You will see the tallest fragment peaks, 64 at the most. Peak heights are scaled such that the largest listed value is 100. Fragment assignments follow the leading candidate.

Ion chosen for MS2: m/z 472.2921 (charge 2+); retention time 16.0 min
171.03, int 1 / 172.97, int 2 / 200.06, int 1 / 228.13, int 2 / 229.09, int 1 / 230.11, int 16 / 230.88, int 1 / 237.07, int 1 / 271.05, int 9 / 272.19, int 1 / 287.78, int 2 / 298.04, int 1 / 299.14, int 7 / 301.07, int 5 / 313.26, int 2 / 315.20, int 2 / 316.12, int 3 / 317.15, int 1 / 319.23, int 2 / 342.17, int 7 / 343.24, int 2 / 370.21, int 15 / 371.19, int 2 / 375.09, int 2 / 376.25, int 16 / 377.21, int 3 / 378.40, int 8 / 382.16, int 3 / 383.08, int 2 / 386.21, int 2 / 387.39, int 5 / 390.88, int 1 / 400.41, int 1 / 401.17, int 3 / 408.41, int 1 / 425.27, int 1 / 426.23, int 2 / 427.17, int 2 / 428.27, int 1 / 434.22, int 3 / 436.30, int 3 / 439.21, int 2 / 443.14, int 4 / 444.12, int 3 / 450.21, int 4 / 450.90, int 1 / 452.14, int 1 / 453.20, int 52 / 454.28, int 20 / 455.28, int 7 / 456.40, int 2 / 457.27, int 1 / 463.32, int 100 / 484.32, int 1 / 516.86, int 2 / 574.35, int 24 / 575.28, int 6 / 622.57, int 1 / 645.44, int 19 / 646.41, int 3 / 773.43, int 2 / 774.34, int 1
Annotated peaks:
m/z 376.25: y1 +K[+229.1629]
m/z 574.35: y3 +TP
m/z 645.44: y4 +A
m/z 773.43: y6 +GA
m/z 387.39: y6^2+
m/z 299.14: b4
m/z 370.21: b5 +A
m/z 453.20: b6-H2O
m/z 342.17: a5
m/z 463.32: precursor-H2O^2+
m/z 371.19: b5 isotope
m/z 377.21: y1 isotope
m/z 454.28: b6-H2O isotope
m/z 575.28: y3 isotope
m/z 646.41: y4 isotope
m/z 774.34: y6 isotope
Candidates:
* VAGAATPK[+229.1629] (fairly high)
Mods: a TMT 6/10/11-plex tag on K8; Chemical formula: C39[13C]4H75N10[15N]O12; Precursor mass error: -0.5 ppm; Intensity explained: 70%; Bond coverage: 4 of 7; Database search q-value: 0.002; Residues the ladder does not order: V1-A2, G3-A4, T6-P7

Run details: The sample was obtained from Homo sapiens. Conditions of this sample: strain: SH-SY5Y; material: cell lysate; extract: streptavidin enrichment of probe-labelled proteins. Digestion enzyme: trypsin. Instrument and fragmentation method: Orbitrap Fusion Lumos, CID. MS2 resolution: low (0.5 m/z tolerance).